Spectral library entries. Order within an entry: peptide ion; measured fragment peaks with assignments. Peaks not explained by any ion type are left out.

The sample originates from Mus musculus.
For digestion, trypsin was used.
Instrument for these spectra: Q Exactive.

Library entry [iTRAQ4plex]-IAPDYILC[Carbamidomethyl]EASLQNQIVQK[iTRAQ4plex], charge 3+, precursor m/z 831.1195
101.071 / 10 (imm(Q)) | 102.055 / 8 (imm(E)) | 133.043 / 18 (imm(C(cam))) | 136.076 / 61 (imm(Y))
145.108 / 37 (tag ion) | 258.192 / 10 (b1) | 291.215 / 100 (y1) | 329.230 / 23 (b2)
356.193 / 10 (int LQN) | 361.118 / 11 (int C[Carbamidomethyl]EA) | 376.150 / 9 (int PDY) | 401.264 / 15 (y2-H2O)
402.246 / 30 (y2-NH3) | 419.273 / 24 (y2) | 489.236 / 9 (int PDYI) | 518.342 / 44 (y3)
541.310 / 52 (b4) | 631.427 / 21 (y4) | 704.375 / 84 (b5) | 817.459 / 64 (b6)
873.531 / 14 (y6) | 930.542 / 25 (b7) | 984.557 / 8 (y7-NH3) | 1001.586 / 8 (y7)
Reliability: almost certain

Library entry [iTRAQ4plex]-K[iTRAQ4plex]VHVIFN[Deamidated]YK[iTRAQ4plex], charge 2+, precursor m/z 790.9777
110.071 / 5 (imm(H)) | 136.075 / 2 (imm(Y)) | 145.108 / 12 (tag ion) | 209.140 / 6 (int VH-CO)
237.134 / 12 (int VH) | 291.214 / 44 (y1) | 336.203 / 5 (int VHV) | 350.219 / 3 (int HVI)
376.755 / 3 (b4++) | 389.312 / 2 (a1) | 417.306 / 11 (b1) | 433.296 / 2 (b5++)
436.268 / 2 (y2-H2O) | 449.286 / 1 (int VHVI) | 454.278 / 100 (y2) | 488.379 / 8 (a2)
497.286 / 2 (int HVIF) | 516.375 / 12 (b2) | 551.297 / 2 (y3-H2O) | 552.281 / 2 (y3-NH3)
569.305 / 12 (y3) | 625.439 / 17 (a3) | 653.435 / 30 (b3) | 698.363 / 2 (y4-H2O)
716.374 / 7 (y4) | 724.507 / 10 (a4) | 752.503 / 17 (b4) | 829.459 / 5 (y5)
837.590 / 2 (a5) | 865.588 / 7 (b5) | 928.532 / 3 (y6) | 984.666 / 1 (a6)
1012.655 / 3 (b6) | 1065.589 / 3 (y7) | 1127.680 / 10 (b7) | 1164.654 / 1 (y8)
Reliability: almost certain